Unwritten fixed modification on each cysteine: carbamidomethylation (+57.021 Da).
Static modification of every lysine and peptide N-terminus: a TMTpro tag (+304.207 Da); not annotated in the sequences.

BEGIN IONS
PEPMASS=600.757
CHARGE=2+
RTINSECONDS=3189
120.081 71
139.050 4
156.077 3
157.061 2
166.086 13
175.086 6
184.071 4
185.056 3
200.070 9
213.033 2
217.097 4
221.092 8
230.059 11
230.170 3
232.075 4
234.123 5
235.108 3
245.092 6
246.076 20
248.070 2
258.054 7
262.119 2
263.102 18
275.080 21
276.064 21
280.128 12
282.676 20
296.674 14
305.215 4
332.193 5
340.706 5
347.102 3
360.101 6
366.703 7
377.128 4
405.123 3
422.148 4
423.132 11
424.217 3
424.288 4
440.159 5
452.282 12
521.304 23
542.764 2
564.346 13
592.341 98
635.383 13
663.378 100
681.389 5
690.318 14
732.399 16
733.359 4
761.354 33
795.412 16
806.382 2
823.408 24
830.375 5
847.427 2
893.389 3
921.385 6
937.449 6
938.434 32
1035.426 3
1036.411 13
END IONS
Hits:
* FS(+79.97)AACNF [99%]
Monoisotopic mass: 1199.5007 Da | Bonds covered: 5 of 6 | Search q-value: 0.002 | Organism: Homo sapiens | Observed mass: 1199.499 Da | Termini: one end was not made by the enzyme
Assigned peaks: 120.081 [F immonium] | 166.086 [y1] | 232.075 [internal-AC] | 262.119 [y2-H2O] | 263.102 [y2-NH3] | 275.080 [internal-CN] | 280.128 [y2] | 305.215 [cleaved tag] | 422.148 [y3-H2O] | 423.132 [y3-NH3] | 424.288 [a1] | 440.159 [y3] | 452.282 [b1] | 521.304 [b2-H3PO4] | 592.341 [b3-H3PO4] | 663.378 [b4-H3PO4] | 690.318 [b3] | 733.359 [a4] | 761.354 [b4] | 823.408 [b5-H3PO4] | 893.389 [a5] | 921.385 [b5] | 937.449 [b6-H3PO4] | 1035.426 [b6]

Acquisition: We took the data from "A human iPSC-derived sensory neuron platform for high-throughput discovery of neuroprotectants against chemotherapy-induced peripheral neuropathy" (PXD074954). The origin of the sample is Homo sapiens. The digesting enzyme was trypsin. Peptides were fragmented with HCD and the spectra were recorded on Orbitrap Ascend.